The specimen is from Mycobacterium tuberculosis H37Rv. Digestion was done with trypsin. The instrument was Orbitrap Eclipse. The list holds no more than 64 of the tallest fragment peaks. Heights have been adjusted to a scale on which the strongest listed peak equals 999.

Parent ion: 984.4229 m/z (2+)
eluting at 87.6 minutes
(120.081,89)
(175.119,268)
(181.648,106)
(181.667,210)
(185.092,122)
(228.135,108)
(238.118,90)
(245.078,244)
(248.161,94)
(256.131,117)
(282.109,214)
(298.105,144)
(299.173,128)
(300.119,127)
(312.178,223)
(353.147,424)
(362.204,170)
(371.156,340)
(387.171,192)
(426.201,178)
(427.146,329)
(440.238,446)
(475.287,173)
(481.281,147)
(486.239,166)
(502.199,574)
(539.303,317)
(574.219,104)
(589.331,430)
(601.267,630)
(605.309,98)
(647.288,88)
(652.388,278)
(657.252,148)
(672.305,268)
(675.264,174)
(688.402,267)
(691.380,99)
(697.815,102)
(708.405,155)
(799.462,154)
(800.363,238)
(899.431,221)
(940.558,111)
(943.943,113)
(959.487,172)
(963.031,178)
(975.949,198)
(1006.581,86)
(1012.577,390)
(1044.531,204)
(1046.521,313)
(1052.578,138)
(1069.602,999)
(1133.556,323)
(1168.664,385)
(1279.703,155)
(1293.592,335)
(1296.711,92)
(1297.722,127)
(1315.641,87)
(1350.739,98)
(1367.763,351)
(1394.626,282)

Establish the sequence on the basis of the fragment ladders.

Precursor: m/z 984.4229; charge: 2+; neutral mass: 1966.831 Da.

Series: y; read from: C-terminus; start: water plus a proton (19.018):
y1 175.119: +156.101 = R
y2 312.178: +137.059 = H
y3 440.238: +128.060 = Q
y4 539.303: +99.065 = V
y5 652.388: +113.085 = L/I
y6 799.462: +147.074 = F
y7 959.487: +160.025 = C(+57.02)
y8 1046.521: +87.034 = S
y9 1133.556: +87.035 = S
y10 1293.592: +160.036 = C(+57.02)
y11 1394.626: +101.034 = T
End of the y ladder to MH+: 573.21 = an open gap

b series | from N-terminus | start H+ (1.007):
b(n) 298.105: +297.098 = a gap that fits C(+57.02) + H (order open)
b(n) 427.146: +129.041 = E
b(n) 574.219: +147.073 = F
b(n) 675.264: +101.045 = T

What the steps support is <gap 297.098>EFTC[+57.0215]SSC[+57.0215]FLVQHR; they leave the rest open. Leu and Ile weigh the same, so both are written L.

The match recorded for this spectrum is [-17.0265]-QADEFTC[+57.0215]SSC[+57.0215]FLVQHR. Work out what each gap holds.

297.098 Da is [-17.0265]-QAD, whose residues add up to 297.096.
Calculated mass 1966.830 Da; observed 1966.831 Da.

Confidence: almost certain
Ion assignments: Imm-F = 120.081, y1 = 175.119, b3 = 298.105, y2 = 312.178, b4 = 427.146, y3 = 440.238, y4 = 539.303, b5 = 574.219, y10 2+ = 647.288, y5 = 652.388, b6-H2O = 657.252, b6 = 675.264, y11 2+ = 697.815, y6 = 799.462, y7 = 959.487, y8 = 1046.521, y9 = 1133.556, y10 = 1293.592, y11 = 1394.626